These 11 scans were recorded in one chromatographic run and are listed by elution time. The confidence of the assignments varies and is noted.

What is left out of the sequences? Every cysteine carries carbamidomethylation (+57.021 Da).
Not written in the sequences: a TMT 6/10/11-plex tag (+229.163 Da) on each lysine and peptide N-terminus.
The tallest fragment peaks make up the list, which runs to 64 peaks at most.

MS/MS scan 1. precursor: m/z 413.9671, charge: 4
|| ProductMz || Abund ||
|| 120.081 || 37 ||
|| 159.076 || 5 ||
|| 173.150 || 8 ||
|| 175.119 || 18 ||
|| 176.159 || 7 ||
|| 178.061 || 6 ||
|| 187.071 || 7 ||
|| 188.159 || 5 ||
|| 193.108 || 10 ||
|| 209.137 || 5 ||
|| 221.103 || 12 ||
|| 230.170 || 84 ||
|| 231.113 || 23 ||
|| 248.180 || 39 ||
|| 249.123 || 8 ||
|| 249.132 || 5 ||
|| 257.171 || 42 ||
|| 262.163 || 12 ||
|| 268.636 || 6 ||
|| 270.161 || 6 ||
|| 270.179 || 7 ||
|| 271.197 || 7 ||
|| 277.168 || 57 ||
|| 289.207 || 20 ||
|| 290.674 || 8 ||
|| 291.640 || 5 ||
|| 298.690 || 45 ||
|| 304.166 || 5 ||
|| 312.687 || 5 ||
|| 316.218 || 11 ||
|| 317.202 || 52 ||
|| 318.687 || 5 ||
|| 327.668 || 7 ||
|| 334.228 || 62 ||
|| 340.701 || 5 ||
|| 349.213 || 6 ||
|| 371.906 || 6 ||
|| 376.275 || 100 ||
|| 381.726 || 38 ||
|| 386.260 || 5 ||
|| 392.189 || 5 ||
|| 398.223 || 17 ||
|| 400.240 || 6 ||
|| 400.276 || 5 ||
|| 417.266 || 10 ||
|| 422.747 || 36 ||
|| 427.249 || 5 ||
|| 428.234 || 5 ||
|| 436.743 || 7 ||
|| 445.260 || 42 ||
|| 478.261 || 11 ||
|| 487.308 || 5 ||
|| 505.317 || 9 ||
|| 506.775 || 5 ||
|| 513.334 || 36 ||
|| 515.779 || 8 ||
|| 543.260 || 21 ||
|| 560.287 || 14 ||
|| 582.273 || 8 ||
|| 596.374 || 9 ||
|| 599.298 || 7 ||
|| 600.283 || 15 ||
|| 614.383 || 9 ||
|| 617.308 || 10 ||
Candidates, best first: {"SQNGEFM[Oxidation]THK": "95%"}
Elemental formula: C65[13C]8H115N17[15N]2O22S
Intensity explained: 45%
Protein match: Caldesmon (CALD1, Q05682)
Residues: 493-502
Annotation:
mz,ion
376.275,y1
230.170,tag ion
317.202,b1
298.690,y3-H2O++
257.171,y2++
445.260,b2
120.081,Imm-F
513.334,y2
289.207,a1
417.266,a2
614.383,y3
596.374,y3-H2O
599.298,b4-NH3
427.249,b2-H2O
428.234,b2-NH3

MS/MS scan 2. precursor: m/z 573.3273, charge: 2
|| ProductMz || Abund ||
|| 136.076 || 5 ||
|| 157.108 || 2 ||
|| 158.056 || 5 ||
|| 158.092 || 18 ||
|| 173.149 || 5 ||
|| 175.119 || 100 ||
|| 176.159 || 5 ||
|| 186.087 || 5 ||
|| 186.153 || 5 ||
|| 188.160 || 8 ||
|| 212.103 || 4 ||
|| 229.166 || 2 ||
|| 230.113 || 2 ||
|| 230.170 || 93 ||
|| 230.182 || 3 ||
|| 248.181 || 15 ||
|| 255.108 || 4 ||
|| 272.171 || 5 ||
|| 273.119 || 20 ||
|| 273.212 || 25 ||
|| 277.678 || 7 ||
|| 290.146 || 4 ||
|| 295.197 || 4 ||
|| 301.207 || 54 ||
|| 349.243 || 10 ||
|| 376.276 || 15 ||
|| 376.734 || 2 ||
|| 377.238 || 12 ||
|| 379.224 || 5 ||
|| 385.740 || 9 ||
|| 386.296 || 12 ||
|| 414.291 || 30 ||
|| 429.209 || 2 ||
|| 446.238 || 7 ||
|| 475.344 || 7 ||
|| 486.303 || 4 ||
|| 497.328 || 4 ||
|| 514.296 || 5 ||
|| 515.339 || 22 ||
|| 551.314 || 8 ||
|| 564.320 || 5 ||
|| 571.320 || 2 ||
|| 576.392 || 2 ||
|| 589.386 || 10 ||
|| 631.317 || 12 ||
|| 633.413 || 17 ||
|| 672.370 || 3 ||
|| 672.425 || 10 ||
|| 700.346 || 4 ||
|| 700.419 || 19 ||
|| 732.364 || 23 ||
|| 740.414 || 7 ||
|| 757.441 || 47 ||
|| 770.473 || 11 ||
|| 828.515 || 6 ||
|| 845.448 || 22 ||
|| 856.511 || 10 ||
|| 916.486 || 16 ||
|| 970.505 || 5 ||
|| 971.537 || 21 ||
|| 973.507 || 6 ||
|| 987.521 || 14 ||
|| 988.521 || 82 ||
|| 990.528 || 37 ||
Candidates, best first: {"AITGQGVDR": "99%"}
Elemental formula: C45[13C]4H85N14[15N]O16
Intensity explained: 61%
Protein match: Annexin A9 (ANXA9, O76027)
Residues: 53-61
Annotation:
mz,ion
175.119,y1
230.170,tag ion
301.207,b1
757.441,b6
414.291,b2
273.212,a1
732.364,y7
515.339,b3
845.448,y8
971.537,b8
273.119,y2-NH3
700.419,b5
158.092,y1-NH3
386.296,a2
631.317,y6
672.425,a5
856.511,b7
740.414,b6-NH3
446.238,y4
828.515,a7
564.320,p-H2O++
186.087,internal-GQ
290.146,y2
497.328,b3-H2O
429.209,y4-NH3
157.108,y1-H2O

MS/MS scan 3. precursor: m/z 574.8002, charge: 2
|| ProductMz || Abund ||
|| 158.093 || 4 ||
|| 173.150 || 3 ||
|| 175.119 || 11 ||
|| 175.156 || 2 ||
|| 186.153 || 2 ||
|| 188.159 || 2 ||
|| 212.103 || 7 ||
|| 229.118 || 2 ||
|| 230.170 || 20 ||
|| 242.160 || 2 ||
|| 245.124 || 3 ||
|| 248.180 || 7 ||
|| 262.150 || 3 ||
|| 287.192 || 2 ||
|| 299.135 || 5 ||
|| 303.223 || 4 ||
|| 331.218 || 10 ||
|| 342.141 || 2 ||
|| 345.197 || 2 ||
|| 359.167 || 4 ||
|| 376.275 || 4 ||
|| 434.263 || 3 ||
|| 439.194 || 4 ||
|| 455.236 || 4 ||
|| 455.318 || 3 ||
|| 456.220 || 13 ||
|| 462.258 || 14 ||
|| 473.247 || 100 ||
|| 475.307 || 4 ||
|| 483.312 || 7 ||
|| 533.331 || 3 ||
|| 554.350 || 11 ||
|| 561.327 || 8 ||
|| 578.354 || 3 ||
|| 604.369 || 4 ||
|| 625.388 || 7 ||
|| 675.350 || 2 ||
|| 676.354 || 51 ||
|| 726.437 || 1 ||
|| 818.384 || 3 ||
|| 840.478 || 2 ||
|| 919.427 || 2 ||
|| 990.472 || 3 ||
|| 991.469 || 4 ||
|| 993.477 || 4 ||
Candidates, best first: {"TMVDPNSR": "99%"}
Elemental formula: C44[13C]4H82N13[15N]O16S
Intensity explained: 75%
Protein match: Alpha-parvin (PARVA, Q9NVD7)
Residues: 82-89
Annotation:
mz,ion
473.247,y4
676.354,b4
230.170,tag ion
462.258,b2
456.220,y4-NH3
175.119,y1
331.218,b1
561.327,b3
212.103,internal-PN
299.135,internal-PNS
359.167,y3-NH3
158.093,y1-NH3
303.223,a1
455.236,y4-H2O
434.263,a2
533.331,a3
262.150,y2
245.124,y2-NH3
818.384,y7

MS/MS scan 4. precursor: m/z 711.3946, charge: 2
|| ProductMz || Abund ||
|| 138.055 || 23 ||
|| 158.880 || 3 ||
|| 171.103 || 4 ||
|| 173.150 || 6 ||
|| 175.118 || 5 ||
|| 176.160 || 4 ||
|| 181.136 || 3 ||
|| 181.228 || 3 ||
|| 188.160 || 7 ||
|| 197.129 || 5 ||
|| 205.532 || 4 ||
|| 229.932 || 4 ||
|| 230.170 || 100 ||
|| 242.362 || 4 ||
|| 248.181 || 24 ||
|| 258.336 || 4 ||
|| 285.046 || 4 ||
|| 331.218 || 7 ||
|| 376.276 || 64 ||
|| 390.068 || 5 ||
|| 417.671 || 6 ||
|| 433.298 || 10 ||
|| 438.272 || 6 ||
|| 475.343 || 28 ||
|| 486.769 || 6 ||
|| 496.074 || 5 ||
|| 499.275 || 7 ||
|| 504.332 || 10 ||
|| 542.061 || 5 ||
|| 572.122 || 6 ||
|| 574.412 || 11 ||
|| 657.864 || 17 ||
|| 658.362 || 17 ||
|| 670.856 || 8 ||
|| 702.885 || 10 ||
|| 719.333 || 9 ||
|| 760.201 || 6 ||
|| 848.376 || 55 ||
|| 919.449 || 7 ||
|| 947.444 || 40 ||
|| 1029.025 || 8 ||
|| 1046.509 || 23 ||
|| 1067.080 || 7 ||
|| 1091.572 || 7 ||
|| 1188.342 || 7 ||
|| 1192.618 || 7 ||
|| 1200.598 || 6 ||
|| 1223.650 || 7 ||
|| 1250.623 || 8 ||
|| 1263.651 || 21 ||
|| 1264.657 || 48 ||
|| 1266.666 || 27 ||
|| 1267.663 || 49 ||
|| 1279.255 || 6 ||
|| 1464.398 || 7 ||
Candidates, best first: {"TCNNEVVK": "98%"}
Elemental formula: C54[13C]8H106N14[15N]2O19S
Intensity explained: 45%
Protein match: Mediator of RNA polymerase II transcription subunit 6 (MED6, O75586)
Residues: 44-51
Annotation:
mz,ion
230.170,tag ion
376.276,y1
848.376,b5
947.444,b6
475.343,y2
1046.509,b7
574.412,y3
702.885,p-NH3++
719.333,b4
919.449,a6
331.218,b1
1091.572,y7

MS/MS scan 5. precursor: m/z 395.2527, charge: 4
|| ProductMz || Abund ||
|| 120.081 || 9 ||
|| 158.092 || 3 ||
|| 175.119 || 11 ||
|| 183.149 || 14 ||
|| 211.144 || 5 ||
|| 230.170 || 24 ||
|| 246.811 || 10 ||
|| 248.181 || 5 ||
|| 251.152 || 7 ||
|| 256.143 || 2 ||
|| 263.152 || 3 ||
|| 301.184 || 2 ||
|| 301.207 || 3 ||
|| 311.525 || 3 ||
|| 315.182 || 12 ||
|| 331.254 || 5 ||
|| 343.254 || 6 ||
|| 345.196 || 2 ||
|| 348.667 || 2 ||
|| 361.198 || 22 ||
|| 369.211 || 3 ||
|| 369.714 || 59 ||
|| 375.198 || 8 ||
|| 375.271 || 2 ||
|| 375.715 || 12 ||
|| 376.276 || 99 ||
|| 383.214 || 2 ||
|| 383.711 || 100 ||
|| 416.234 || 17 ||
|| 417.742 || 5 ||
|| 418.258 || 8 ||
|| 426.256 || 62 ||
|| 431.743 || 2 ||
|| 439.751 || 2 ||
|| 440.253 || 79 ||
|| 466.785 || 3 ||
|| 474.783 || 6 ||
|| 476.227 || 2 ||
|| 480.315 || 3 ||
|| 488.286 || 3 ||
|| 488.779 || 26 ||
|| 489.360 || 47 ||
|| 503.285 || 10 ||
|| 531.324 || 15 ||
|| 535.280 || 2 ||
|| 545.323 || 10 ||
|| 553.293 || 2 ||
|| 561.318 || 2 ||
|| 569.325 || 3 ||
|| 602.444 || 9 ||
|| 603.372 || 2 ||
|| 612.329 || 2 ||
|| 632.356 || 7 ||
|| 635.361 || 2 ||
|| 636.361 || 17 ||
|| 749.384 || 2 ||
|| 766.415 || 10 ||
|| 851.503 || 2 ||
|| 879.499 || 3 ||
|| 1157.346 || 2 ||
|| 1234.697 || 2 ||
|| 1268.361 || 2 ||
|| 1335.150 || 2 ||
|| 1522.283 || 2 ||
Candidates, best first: {"DRQHLPLIK": "99%"}
Elemental formula: C66[13C]8H126N18[15N]2O17
Intensity explained: 58%
Protein match: Fibrinogen alpha chain (FGA, P02671)
Residues: 217-225
Annotation:
mz,ion
383.711,b4++
376.276,y1
440.253,b5++
489.360,y2
488.779,b6++
230.170,tag ion
183.149,internal-LP-CO
315.182,b3++
545.323,b7++
766.415,b4
602.444,y3
375.198,b4-NH3++
251.152,b2++
211.144,internal-LP
879.499,b5
612.329,b3-NH3
431.743,b5-NH3++
749.384,b4-NH3
851.503,a5
256.143,b4+++
345.196,b1

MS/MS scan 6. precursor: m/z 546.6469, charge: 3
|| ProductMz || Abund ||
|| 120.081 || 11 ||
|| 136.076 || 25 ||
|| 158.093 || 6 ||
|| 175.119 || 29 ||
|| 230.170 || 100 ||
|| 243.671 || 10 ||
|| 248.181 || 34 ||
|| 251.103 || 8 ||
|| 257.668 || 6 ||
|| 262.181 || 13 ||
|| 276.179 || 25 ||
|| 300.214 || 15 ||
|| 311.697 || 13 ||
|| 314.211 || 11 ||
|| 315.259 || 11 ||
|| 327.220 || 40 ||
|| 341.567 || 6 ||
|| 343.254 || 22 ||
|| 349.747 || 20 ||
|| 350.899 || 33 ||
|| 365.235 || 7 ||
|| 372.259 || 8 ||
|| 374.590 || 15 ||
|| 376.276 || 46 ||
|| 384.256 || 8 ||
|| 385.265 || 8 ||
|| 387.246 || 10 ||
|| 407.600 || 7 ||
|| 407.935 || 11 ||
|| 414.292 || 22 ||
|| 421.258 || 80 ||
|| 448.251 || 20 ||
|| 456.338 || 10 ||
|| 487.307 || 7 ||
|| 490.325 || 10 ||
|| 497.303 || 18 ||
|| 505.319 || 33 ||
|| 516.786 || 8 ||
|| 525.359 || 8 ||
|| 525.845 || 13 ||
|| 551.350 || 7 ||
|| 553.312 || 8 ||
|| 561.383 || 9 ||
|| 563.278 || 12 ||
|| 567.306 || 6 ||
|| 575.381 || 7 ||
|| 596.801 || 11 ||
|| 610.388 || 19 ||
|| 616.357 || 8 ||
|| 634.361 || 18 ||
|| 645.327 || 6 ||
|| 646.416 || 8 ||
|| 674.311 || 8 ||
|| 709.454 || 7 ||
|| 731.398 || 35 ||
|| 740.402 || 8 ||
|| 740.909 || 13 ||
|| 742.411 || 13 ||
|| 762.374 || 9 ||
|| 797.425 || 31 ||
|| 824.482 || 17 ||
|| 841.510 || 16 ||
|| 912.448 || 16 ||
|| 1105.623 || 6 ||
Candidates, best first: {"RQLVDYEEK": "99%"}
Elemental formula: C67[13C]8H122N16[15N]2O22
Intensity explained: 42%
Protein match: Vacuolar protein sorting-associated protein 53 homolog (VPS53, Q5VIR6)
Residues: 293-301
Annotation:
mz,ion
230.170,tag ion
421.258,b5++
376.276,y1
505.319,y2
797.425,y4
136.076,Imm-Y
610.388,b3-NH3
497.303,b2-NH3
634.361,y3
824.482,b5-NH3
912.448,y5
841.510,b5
314.211,b3++
487.307,y2-H2O
709.454,b4-NH3
257.668,b2++
567.306,b7++

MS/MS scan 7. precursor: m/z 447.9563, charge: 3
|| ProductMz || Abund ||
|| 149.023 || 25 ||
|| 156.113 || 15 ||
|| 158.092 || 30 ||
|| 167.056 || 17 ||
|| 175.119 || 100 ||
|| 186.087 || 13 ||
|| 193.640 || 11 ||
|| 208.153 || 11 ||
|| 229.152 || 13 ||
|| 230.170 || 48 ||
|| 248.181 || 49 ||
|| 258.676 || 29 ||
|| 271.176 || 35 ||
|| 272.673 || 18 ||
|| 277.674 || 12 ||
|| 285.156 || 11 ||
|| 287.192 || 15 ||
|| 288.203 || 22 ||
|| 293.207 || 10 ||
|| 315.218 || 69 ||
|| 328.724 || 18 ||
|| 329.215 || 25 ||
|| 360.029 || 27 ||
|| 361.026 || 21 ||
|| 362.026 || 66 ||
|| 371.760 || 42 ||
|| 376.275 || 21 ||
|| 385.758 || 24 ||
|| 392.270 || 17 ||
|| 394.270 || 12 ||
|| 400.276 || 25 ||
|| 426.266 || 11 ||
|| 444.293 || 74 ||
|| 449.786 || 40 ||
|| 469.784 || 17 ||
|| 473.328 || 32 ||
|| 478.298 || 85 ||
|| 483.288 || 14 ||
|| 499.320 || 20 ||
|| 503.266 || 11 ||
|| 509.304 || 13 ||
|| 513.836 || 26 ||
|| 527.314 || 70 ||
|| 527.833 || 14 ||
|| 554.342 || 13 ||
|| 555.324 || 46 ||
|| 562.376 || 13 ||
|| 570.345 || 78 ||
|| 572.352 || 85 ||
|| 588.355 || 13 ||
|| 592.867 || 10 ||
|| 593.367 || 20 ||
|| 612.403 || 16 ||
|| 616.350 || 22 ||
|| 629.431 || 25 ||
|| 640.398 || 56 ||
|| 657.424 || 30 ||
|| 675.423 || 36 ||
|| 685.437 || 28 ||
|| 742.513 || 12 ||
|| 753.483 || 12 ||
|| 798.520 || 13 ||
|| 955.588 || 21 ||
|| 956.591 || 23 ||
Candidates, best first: {"RGTLIQGVLR": "99%"}
Elemental formula: C56[13C]4H109N18[15N]O15
Intensity explained: 53%
Protein match: DIS3-like exonuclease 2 (DIS3L2, Q8IYB7)
Residues: 65-74
Annotation:
mz,ion
175.119,y1
478.298,b7++
572.352,y5
444.293,y4
527.314,b3-NH3
640.398,b4-NH3
230.170,tag ion
555.324,y5-NH3
449.786,b6++
271.176,y2-NH3
158.092,y1-NH3
657.424,b4
685.437,y6
329.215,b4++
629.431,a4
385.758,b5++
956.591,y9
288.203,y2
955.588,b7
272.673,b3++
469.784,b7-NH3++
527.833,b8++
186.087,internal-QG
798.520,y7
753.483,b5-NH3
285.156,internal-QGV
426.266,b2-NH3
193.640,b1++

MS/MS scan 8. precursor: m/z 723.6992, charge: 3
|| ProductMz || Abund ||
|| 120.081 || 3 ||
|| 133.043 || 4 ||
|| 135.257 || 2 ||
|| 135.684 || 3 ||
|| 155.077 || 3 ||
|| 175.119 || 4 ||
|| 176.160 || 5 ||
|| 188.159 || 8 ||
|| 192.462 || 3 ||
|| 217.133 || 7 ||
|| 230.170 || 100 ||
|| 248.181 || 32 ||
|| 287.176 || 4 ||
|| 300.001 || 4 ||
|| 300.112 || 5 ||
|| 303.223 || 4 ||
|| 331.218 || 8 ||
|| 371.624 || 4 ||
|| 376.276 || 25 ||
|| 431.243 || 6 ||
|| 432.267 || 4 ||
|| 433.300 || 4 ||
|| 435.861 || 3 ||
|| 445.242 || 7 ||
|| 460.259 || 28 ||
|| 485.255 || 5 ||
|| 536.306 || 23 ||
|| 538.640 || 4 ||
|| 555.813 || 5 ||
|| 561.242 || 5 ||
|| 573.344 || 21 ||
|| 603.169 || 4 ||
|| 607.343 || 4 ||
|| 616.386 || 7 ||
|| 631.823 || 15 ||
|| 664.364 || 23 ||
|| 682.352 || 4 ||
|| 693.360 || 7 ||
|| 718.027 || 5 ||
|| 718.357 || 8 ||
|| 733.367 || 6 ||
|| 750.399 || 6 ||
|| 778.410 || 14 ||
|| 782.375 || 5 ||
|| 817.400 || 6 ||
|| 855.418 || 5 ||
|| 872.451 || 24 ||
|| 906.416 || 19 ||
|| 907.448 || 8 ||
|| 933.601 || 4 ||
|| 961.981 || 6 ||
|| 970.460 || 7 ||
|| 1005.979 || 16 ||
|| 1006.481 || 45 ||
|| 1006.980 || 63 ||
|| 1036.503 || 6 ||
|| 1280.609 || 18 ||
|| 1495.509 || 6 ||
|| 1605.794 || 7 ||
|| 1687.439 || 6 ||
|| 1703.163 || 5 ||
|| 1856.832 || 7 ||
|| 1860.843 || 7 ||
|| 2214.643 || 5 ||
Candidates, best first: {"TELCRPFEENGACK": "99%"}
Elemental formula: C86[13C]8H151N23[15N]2O29S2
Intensity explained: 52%
Protein match: mRNA decay activator protein ZFP36L1 (ZFP36L1, Q07352)
Residues: 117-130
Annotation:
mz,ion
230.170,tag ion
460.259,b2
376.276,y1
872.451,b5-NH3
664.364,y4
536.306,y2
573.344,b3
1280.609,y9
631.823,b8++
778.410,y5
907.448,y6
718.357,p-NH3+++ iso1
331.218,b1
445.242,b5++
1036.503,y7
733.367,b4
817.400,b12++
855.418,y12++
718.027,p-NH3+++
485.255,b6-NH3++
607.343,y3
133.043,Imm-C(cam)
303.223,a1
432.267,a2
120.081,Imm-F

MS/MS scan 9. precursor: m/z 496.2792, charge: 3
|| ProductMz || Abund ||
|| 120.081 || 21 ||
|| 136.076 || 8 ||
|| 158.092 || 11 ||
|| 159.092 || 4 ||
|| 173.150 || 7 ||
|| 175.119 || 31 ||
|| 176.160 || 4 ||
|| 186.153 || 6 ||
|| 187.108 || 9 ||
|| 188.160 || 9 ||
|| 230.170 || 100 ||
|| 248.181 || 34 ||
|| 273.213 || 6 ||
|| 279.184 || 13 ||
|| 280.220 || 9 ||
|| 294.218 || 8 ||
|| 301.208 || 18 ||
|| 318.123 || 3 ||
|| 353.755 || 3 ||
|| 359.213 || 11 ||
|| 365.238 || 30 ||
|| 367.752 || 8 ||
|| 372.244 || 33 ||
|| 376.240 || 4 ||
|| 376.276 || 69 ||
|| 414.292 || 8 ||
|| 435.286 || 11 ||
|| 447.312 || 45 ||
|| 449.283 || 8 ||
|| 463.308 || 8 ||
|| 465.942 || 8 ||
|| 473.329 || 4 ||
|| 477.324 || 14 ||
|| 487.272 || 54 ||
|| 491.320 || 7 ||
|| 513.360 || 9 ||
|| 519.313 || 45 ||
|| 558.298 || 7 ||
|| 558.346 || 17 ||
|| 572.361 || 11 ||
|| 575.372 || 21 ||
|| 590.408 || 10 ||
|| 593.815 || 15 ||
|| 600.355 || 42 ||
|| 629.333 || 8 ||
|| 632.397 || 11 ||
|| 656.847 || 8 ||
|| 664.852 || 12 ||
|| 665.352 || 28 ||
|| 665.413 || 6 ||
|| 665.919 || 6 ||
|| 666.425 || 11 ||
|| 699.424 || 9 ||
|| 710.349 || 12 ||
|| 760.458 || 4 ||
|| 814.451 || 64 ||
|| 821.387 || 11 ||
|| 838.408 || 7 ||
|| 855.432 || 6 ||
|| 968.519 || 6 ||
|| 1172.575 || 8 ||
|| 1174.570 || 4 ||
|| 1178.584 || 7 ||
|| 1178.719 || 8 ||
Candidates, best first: {"AAEEPQQQK": "90%"}
Elemental formula: C58[13C]8H109N15[15N]2O21
Intensity explained: 27%
Protein match: Ubiquitin thioesterase OTUB1 (OTUB1, Q96FW1)
Residues: 2-10
Annotation:
mz,ion
230.170,tag ion
376.276,y1
372.244,b2
301.208,b1
593.815,y8++
632.397,y3
558.298,y7++
838.408,b6-NH3
855.432,b6
273.213,a1
760.458,y4
Probably mixed in: EQLVDVQAK [z=3] - y2 447.312, b2 487.272, y3 575.372, b3 600.355, b4 699.424, b5 814.451

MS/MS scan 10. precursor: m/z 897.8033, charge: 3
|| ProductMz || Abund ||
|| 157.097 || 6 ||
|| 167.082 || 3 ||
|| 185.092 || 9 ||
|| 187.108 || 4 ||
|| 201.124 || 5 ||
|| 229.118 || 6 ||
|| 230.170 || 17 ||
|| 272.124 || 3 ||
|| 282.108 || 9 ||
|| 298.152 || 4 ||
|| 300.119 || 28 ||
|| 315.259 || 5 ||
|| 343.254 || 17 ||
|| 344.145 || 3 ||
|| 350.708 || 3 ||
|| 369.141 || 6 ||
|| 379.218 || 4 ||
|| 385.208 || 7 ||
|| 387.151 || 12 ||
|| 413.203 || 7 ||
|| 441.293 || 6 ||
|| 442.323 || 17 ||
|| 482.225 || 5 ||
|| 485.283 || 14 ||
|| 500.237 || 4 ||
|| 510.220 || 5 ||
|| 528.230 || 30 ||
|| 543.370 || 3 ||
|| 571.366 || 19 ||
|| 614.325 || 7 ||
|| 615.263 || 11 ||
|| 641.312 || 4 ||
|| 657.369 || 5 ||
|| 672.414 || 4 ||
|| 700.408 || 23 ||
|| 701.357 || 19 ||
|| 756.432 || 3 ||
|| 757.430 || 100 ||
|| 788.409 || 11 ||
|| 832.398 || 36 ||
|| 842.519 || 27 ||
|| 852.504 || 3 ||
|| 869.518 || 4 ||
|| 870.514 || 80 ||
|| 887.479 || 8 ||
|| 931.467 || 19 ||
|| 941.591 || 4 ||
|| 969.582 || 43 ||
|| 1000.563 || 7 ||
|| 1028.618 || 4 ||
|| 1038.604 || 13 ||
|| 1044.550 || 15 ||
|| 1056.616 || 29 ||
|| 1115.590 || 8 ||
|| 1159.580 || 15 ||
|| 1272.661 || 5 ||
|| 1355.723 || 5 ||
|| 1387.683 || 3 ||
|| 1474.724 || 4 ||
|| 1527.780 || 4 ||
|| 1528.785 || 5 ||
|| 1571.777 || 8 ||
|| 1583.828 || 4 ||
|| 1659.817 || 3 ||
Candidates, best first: {"LVEEGIVSPSDLDLVM[Oxidation]SEGLGMR": "70%", "LVEEGIVSPSDLDLVMSEGLGM[Oxidation]R": "20%"}
These differ only in where the modification sits.
Protein match: Lambda-crystallin homolog (CRYL1, Q9Y2S2)
Residues: 209-231
Annotation (top candidate):
mz,ion
757.430,b5
870.514,b6
969.582,b7
832.398,y8-CH4SO
528.230,internal-PSDLD
1056.616,b8
300.119,internal-PSD
842.519,a6
700.408,b4
571.366,b3
931.467,y9-CH4SO
230.170,tag ion
442.323,b2
343.254,b1
1044.550,y10-CH4SO
1159.580,y11-CH4SO
1038.604,b8-H2O
387.151,internal-SPSD
185.092,internal-SP
282.108,internal-PSD-H2O
1571.777,y15-CH4SO
413.203,internal-PSDL
229.118,internal-VE
157.097,internal-SP-CO
315.259,a1
201.124,internal-VE-CO
1272.661,y12-CH4SO
1355.723,b11
1474.724,y14-CH4SO
1028.618,a8
1583.828,b13
641.312,internal-PSDLDL
187.108,internal-VS
672.414,a4
941.591,a7
167.082,internal-SP-H2O
1387.683,y13-CH4SO
344.145,internal-DLD
543.370,a3
272.124,internal-SPS
852.504,b6-H2O

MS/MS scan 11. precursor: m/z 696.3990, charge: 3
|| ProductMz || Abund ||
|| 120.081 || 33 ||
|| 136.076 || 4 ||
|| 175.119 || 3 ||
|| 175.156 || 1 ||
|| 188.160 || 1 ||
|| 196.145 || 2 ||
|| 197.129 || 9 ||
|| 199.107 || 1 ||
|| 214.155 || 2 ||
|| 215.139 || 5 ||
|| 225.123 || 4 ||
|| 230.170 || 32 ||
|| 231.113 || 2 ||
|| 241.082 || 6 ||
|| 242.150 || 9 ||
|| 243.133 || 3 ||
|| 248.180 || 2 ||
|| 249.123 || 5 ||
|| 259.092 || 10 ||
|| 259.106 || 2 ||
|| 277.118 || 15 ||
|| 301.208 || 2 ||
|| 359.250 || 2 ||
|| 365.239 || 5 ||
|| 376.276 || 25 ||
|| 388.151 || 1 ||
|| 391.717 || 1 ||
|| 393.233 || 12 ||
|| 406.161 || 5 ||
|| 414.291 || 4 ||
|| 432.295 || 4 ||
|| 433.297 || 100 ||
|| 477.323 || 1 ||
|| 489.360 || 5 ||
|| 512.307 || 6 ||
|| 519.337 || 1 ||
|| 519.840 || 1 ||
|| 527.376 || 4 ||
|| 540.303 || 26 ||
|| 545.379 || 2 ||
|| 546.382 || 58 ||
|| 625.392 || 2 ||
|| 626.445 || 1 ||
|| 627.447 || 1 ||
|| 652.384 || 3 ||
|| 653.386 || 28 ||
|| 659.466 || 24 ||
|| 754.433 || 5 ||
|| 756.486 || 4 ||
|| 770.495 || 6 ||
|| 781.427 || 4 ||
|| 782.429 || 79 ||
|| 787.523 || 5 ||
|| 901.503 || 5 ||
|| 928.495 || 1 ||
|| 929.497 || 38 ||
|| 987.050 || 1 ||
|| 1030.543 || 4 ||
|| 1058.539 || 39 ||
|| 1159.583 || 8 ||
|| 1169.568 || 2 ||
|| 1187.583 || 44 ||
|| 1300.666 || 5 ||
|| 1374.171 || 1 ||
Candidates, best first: {"YFIEFEELQLLGK": "99%"}
Elemental formula: C95[13C]8H157N17[15N]2O26
Intensity explained: 91%
Protein match: eIF-2-alpha kinase GCN2 (EIF2AK4, Q9P2K8)
Residues: 586-598
Annotation:
mz,ion
433.297,y2
782.429,b4
546.382,y3
1187.583,b7
1058.539,b6
929.497,b5
120.081,Imm-F
230.170,tag ion
653.386,b3
540.303,b2
376.276,y1
659.466,y4
277.118,internal-EF
393.233,b1
259.092,internal-EE
242.150,internal-LQ
1159.583,a7
241.082,internal-EE-H2O
770.495,y5-NH3
512.307,a2
787.523,y5
249.123,internal-EF-CO
365.239,a1
754.433,a4
406.161,internal-EFE
215.139,internal-IE-CO
1300.666,b8
901.503,a5
136.076,Imm-Y
1030.543,a6
225.123,internal-IE-H2O
243.133,internal-IE
625.392,a3
259.106,internal-EF-H2O
1169.568,b7-H2O
214.155,internal-LQ-CO
359.250,y1-NH3
388.151,internal-EFE-H2O

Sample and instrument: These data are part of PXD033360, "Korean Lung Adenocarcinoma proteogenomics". Sample source (organism): Homo sapiens. Sample details: material: lung tissue; clinical group: never-smoker lung adenocarcinoma without EGFR or ALK alteration; extract: tryptic peptides, high-pH reversed-phase fraction, global proteome; fraction: 10. Enzyme used for proteolysis: trypsin. Tandem mass spectra were obtained on Q Exactive by means of HCD fragmentation.